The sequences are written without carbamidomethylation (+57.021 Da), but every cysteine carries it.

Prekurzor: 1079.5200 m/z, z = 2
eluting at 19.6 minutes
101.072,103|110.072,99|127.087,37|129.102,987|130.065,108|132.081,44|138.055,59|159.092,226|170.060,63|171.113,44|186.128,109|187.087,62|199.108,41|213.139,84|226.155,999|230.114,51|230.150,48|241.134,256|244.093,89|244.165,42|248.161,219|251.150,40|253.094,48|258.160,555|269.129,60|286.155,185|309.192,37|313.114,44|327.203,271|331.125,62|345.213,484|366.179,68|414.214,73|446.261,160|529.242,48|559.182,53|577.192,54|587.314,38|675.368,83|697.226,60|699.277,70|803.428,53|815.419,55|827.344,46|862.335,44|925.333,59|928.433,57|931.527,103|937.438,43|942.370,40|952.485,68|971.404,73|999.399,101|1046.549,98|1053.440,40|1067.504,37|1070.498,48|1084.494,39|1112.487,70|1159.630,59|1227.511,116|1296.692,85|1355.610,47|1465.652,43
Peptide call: WVQDSMDHLDKQTQTPKT
Match confidence: 0.99
Mods: none
Molecular formula: C92H144N26O32S
Monoisotopic mass: 2157.0161 Da
Backbone bonds with an ion: 12 of 17
Protein: C-C motif chemokine 2 (CCL2, P13500)
Protein's organism: Homo sapiens
Measured neutral mass: 2157.025 Da
Residues whose order the peaks leave open: W1-V2, S5-D7, T13-Q14, K17-T18
Identified fragments:
101.072,103 <Q immonium>|110.072,99 <H immonium>|127.087,37 <unassigned>|129.102,987 <unassigned>|130.065,108 <unassigned>|132.081,44 <unassigned>|138.055,59 <unassigned>|159.092,226 <W immonium>|170.060,63 <unassigned>|171.113,44 <int TP-CO>|186.128,109 <unassigned>|187.087,62 <unassigned>|199.108,41 <int TP>|213.139,84 <unassigned>|226.155,999 <int PK>|230.114,51 <int QT>|230.150,48 <y2-H2O>|241.134,256 <unassigned>|244.093,89 <int QD>|244.165,42 <unassigned>|248.161,219 <y2>|251.150,40 <int HL>|253.094,48 <int DH>|258.160,555 <a2>|269.129,60 <unassigned>|286.155,185 <b2>|309.192,37 <unassigned>|313.114,44 <int QDS-H2O>|327.203,271 <y3-H2O>|331.125,62 <int QDS>|345.213,484 <y3>|366.179,68 <int DHL>|414.214,73 <b3>|446.261,160 <y4>|529.242,48 <b4>|559.182,53 <unassigned>|577.192,54 <unassigned>|587.314,38 <unassigned>|675.368,83 <y6>|697.226,60 <unassigned>|699.277,70 <unassigned>|803.428,53 <y7>|815.419,55 <unassigned>|827.344,46 <unassigned>|862.335,44 <b7>|925.333,59 <unassigned>|928.433,57 <y16-NH3^2+>|931.527,103 <y8>|937.438,43 <unassigned>|942.370,40 <unassigned>|952.485,68 <unassigned>|971.404,73 <a8>|999.399,101 <b8>|1046.549,98 <y9>|1053.440,40 <unassigned>|1067.504,37 <unassigned>|1070.498,48 <unassigned>|1084.494,39 <a9>|1112.487,70 <b9>|1159.630,59 <y10>|1227.511,116 <b10>|1296.692,85 <y11>|1355.610,47 <b11>|1465.652,43 <b12-H2O>

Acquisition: The sample was taken from Homo sapiens. Proteome profiling of primary human endothelial cells and fibroblasts activated with interleukin 1-beta, fractionated into secreted, cytoplasmic and nuclear proteins, to define cell type-specific inflammatory signatures. This dataset holds the secreted proteins (supernatant) of stimulated dermal fibroblasts, three biological replicates each injected twice. The sample: material: cell culture supernatant; extract: secreted protein fraction; treatment: interleukin 1-beta; method: data-dependent LC-MS/MS, Q Exactive, label-free. Fragmentation technique: HCD.